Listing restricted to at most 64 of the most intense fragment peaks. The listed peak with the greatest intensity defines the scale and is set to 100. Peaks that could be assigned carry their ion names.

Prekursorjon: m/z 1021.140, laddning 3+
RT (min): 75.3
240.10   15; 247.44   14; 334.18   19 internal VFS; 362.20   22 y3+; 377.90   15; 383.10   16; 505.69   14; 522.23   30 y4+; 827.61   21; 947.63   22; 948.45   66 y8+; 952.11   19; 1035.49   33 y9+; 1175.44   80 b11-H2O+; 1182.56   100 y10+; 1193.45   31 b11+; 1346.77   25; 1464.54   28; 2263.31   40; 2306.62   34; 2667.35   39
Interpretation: LAAC(+57.02)C(+57.02)GEEQSSILVFDVFSGQQLC(+57.02)SQK
Match confidence: weak
Measured neutral mass: 3060.398 Da

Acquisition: Organism: Schistosoma mansoni. Experimental condition: material: esophageal fragment; time: adult, 45 days after mouse infection. Digestion was done with trypsin.